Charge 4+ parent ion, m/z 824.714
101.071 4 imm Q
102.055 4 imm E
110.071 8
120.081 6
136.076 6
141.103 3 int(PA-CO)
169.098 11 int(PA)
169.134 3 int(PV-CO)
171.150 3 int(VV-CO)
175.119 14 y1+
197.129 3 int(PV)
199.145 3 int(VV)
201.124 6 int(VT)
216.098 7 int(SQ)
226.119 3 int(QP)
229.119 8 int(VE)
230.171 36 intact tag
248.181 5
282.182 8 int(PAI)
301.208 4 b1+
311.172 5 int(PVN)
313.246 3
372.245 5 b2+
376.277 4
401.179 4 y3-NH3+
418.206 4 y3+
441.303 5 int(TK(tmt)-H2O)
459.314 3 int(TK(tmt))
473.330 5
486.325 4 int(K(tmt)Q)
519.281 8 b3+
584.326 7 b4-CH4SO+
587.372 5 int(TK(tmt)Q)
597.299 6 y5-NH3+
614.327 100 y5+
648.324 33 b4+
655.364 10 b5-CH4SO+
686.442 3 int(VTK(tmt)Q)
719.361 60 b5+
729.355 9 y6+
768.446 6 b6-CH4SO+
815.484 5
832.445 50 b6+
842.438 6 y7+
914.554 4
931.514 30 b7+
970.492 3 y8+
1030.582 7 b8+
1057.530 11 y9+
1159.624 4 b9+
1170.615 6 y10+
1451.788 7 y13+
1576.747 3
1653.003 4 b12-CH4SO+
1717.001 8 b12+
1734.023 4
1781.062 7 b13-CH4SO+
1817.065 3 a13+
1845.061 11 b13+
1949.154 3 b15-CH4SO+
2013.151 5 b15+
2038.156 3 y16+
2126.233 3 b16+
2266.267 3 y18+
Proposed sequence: (tmt)-AAM(ox)EALVVEVTK(tmt)QPAIISQLDPVNER, probability 99%
Elemental formula: C139[13C]8H249N35[15N]2O45S; Calculated mass: 3294.8263 Da; Cleavages seen: 21 of 25; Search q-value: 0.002; Protein match: ATP-dependent RNA helicase A (DHX9, Q08211); Species: Homo sapiens; Precursor neutral mass: 3294.827 Da

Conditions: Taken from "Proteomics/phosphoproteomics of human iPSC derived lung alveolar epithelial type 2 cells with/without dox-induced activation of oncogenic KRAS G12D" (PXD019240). Origin (species): Homo sapiens. Sample details: strain: iPSC line with NKX2-1 GFP and SFTPC tdTomato reporters; material: iPSC-derived alveolar epithelial type 2 cells; genotype: doxycycline-inducible KRAS G12D in AAVS1; extract: whole proteome; tmt mix: doxycycline vs vehicle. The peptides come from proteins digested with trypsin. Instrument: Q Exactive HF-X. Multiply charged fragments may be listed at their singly charged m/z, since the data were charge-deconvoluted.